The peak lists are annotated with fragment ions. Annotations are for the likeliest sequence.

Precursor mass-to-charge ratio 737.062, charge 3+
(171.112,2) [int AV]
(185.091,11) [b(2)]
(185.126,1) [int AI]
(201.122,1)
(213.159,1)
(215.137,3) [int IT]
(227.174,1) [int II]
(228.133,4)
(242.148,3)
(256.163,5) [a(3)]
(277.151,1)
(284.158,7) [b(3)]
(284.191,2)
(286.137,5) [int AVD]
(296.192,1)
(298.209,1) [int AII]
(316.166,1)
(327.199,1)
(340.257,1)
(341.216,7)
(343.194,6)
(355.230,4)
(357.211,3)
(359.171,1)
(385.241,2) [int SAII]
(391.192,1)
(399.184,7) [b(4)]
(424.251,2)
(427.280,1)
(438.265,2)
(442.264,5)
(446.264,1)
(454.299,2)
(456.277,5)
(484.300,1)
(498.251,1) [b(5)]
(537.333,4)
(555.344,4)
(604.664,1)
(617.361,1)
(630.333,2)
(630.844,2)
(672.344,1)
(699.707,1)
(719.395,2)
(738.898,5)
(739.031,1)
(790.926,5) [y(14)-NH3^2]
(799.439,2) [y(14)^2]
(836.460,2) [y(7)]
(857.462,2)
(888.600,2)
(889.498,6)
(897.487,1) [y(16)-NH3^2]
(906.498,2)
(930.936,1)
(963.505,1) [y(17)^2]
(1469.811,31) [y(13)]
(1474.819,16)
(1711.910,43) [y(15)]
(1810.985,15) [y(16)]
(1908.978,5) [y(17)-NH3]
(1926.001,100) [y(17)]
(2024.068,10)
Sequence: (ac)-AAVDVNQPITGHKSAIIRNY - 90%
Protein: V-type proton ATPase subunit B 1 (vha-12, Q19626); Order taken from the database: A1-A2, P8-K13, S14-Y20

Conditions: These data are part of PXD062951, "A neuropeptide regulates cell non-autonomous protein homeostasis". Sample source (organism): Caenorhabditis elegans. Experimental condition: material: whole worms (adult hermaphrodites); time: day 2 of adulthood; medium: liquid culture with E. coli OP50; extract: methanol/water/acetic acid peptide extract, delipidated, size-excluded, C18 desalted. The peptides went into the measurement without being digested by a protease. The mass spectrometer used for acquisition was Q Exactive.